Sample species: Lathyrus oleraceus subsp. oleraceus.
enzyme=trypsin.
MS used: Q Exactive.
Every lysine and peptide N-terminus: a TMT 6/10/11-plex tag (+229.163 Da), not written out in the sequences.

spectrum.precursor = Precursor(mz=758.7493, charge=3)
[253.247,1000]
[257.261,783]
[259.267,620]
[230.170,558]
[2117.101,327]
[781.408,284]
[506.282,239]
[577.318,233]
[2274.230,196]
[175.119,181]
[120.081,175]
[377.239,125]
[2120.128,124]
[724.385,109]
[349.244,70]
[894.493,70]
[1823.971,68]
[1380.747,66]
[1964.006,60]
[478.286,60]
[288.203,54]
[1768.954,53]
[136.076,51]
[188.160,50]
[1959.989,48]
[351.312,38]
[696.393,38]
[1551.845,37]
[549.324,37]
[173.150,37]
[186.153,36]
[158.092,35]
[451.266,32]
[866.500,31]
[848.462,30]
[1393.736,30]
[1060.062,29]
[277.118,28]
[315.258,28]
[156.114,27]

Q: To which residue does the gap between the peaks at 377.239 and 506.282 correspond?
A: A residue mass of 129.043, that of glutamate (E), matches the observed gap of 129.043.

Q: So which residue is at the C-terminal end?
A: R, that is, arginine.

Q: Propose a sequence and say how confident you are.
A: FEAFGLSENKNQYLR - secure

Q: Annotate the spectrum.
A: 120.081 [immonium F], 136.076 [immonium Y], 158.092 [y1-NH3], 175.119 [y1], 230.170 [intact tag], 288.203 [y2], 349.244 [a1], 377.239 [b1], 451.266 [y3], 478.286 [a2], 506.282 [b2], 549.324 [a3], 577.318 [b3], 696.393 [a4], 724.385 [b4], 781.408 [b5], 848.462 [b11++], 866.500 [a6], 894.493 [b6], 1380.747 [y9], 1768.954 [y13], 1823.971 [b12], 2274.230 [precursor]

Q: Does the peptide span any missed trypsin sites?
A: 1 found, after K10.

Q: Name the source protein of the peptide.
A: Convicilin (CVCA, P13915, Pisum sativum), residues 278 to 292 (not unique: other genes encoding it, 2).

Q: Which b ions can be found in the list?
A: b1, b2, b3, b4, b5, b6, b11 and b12.